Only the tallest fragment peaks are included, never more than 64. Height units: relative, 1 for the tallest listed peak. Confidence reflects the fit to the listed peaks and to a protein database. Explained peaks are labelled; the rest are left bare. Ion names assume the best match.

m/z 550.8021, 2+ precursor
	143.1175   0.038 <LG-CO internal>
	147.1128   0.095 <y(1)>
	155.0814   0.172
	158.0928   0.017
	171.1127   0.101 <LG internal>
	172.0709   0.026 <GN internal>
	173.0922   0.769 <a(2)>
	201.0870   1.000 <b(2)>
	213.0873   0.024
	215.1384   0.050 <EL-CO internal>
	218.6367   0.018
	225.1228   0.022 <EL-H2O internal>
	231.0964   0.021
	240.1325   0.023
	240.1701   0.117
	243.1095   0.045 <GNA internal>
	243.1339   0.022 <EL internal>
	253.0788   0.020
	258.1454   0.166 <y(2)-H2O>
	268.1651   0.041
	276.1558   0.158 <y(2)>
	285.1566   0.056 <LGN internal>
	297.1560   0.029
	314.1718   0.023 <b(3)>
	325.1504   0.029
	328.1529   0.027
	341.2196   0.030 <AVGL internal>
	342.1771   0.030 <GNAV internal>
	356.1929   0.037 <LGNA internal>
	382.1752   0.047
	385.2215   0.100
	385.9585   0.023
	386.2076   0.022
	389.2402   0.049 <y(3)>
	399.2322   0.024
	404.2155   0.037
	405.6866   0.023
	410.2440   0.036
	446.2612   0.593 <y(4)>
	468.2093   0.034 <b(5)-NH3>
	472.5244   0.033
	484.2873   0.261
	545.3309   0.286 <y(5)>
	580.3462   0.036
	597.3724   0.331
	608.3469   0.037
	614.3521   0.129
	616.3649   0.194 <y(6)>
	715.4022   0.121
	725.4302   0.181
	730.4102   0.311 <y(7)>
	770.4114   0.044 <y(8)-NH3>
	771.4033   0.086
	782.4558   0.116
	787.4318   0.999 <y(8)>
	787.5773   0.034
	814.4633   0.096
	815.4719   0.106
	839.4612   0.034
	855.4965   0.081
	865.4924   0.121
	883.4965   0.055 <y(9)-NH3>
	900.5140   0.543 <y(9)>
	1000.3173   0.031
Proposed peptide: AELGNAVGLEK (prob. 0.99)
Precursor error: +2.1 ppm
Matched intensity: 68%
Bonds covered: 9 of 10
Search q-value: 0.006
Protein: Large ribosomal subunit protein eL8 (rpl7ae, R9TCL4)
Neutral mass: 1099.590 Da

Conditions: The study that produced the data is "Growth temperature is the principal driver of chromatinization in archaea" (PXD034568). Proteins were proteolysed with trypsin. Fragmentation was carried out by HCD, with Q Exactive as the instrument.